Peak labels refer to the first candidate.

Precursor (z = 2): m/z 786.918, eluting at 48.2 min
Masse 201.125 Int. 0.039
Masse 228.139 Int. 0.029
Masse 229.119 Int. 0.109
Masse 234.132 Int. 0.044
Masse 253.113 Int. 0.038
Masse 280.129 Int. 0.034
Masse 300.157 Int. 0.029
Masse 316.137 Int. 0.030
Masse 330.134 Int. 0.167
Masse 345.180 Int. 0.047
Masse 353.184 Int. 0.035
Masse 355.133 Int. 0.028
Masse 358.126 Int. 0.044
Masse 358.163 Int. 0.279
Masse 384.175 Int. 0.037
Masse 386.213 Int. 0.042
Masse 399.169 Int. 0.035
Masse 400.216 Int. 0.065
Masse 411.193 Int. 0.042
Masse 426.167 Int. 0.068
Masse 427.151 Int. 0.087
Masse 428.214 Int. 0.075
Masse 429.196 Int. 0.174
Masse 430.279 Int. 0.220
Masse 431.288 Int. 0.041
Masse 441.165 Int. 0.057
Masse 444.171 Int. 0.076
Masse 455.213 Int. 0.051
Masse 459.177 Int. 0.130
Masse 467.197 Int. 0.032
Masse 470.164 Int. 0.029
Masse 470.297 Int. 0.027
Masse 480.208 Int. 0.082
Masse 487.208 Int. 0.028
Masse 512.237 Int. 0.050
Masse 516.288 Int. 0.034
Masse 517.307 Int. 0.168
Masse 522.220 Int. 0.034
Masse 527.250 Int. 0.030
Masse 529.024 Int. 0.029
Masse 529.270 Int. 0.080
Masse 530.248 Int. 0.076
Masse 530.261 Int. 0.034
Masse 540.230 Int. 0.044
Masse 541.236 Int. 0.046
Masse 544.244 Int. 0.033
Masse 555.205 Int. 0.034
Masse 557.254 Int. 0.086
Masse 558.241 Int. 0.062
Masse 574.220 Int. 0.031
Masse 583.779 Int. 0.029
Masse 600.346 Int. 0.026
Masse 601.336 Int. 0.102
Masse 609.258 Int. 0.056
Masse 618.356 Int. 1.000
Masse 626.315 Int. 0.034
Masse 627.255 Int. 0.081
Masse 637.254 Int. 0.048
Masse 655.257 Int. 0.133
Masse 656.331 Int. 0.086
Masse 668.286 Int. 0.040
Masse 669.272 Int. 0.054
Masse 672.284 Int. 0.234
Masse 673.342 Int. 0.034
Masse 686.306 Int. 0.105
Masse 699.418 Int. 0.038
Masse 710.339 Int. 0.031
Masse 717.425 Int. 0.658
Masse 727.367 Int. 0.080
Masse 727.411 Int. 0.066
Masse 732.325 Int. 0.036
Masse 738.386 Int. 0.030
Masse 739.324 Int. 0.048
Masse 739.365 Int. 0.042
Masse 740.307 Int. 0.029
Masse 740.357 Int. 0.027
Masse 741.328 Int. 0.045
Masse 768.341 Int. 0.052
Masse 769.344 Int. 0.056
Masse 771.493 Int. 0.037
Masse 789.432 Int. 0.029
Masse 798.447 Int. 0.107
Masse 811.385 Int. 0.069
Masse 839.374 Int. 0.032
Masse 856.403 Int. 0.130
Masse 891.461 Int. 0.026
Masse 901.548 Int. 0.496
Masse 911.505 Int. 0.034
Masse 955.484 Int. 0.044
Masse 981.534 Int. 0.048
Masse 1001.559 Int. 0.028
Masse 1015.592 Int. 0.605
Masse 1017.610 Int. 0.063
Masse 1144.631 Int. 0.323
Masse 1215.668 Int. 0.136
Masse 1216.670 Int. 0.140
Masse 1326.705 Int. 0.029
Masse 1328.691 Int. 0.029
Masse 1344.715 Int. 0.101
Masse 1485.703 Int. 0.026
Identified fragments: 201.125: a2+, 229.119: b2+, 345.180: int. VTSG, 358.163: b3+, 411.193: b4-H2O+, 428.214: int. AENI, 429.196: b4+, 430.279: y4+, 444.171: int. EAEN, 517.307: y5+, 530.248: a5+, 540.230: b5-H2O+, 558.241: b5+, 600.346: y6-H2O+, 601.336: y6-NH3+, 618.356: y6+, 655.257: b6-NH3+, 672.284: b6+, 699.418: y7-H2O+, 717.425: y7+, 768.341: b7-NH3+, 839.374: b8-NH3+, 856.403: b8+, 901.548: y9+, 955.484: b9+, 1015.592: y10+, 1144.631: y11+, 1215.668: y12+, 1216.670: y12+ iso1, 1326.705: y13-H2O+, 1344.715: y13+
Likeliest peptide: VEEAENIAVTSGVVR (high, 99%)
PTMs: none
Matched intensity: 63%
Protein match: Gamma-synuclein (SNCG, O76070)
Termini: one end was not made by the enzyme

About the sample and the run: Organism of origin: Homo sapiens. Sample details: material: cerebral cortex; clinical group: Alzheimer disease; extract: sarkosyl-insoluble fraction. Protein digestion was performed with trypsin. The experiment used timsTOF Pro as its mass spectrometer.